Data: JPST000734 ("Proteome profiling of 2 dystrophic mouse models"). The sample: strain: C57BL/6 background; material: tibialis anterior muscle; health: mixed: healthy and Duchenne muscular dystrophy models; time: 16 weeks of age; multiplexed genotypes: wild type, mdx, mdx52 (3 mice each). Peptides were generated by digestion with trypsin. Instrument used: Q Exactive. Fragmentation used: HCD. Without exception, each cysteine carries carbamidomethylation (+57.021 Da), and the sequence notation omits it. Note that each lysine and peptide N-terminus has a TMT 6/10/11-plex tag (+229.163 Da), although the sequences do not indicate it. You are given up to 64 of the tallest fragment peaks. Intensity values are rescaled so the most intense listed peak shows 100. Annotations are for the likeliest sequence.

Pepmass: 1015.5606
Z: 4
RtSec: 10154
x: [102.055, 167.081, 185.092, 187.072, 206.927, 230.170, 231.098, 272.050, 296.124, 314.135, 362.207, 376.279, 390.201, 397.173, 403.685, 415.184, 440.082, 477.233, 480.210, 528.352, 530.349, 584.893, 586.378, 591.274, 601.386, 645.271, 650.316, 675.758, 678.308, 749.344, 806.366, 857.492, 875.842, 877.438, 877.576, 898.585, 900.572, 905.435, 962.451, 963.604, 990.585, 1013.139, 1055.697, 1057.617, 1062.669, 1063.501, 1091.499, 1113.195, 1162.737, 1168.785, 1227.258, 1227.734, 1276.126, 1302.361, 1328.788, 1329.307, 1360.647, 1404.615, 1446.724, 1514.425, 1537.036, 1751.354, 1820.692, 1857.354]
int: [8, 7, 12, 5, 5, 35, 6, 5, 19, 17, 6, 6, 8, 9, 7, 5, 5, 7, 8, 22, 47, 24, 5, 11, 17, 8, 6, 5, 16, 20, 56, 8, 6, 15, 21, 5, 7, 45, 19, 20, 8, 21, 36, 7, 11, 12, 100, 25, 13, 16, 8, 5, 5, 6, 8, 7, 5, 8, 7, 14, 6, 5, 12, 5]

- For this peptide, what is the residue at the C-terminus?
  Lysine (K).

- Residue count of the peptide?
  The peptide is 31 residues long.

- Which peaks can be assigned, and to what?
  y1 +K (376.279), y3 +PG (530.349), y4 +A (601.386), y6 +PK (1055.697), y6++ (528.352), y7 +I (1168.785), y7++ (584.893), y10++ +KLD (877.576), y12++ +GD (963.604), y13++ +V (1013.139), y13+++ (675.758), y14++ +V (1062.669), y15++ +T (1113.195), y16++ +V (1162.737), y17++ +E (1227.258), b1 +C (390.201), b2 +S (477.233), b3 +N (591.274), b4 +S (678.308), b5 +A (749.344), b6 +G (806.366), b7 +V (905.435), b8 +G (962.451), b9 +E (1091.499), b12 +PSE (1404.615), a1 (362.207), a4 (650.316), a7 (877.438), a9 (1063.501), internal PS-H2O (167.081), internal PS (185.092), internal GE (187.072), internal ET (231.098), internal EPS-H2O (296.124), internal EPS (314.135), internal PSET (415.184), internal DKL (586.378), internal PSETTE (645.271), imm E (102.055), whole tag (230.170)

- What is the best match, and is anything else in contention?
  #1 CSNSAGVGEPSETTEVTVVGDKLDIPKAPGK 99%

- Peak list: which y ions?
  y1, y3, y4, y6, y7, y10, y12, y13, y14, y15, y16 and y17.

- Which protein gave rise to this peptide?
  Myomesin-1 (Myom1, Q62234), residues 694 to 724.

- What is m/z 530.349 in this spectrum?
  The signal at m/z 530.349 corresponds to y3, namely the last 3 residues (PGK), charge 1+.

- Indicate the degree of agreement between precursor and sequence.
  Against the calculated m/z of 1015.5577, the error is +2.9 ppm.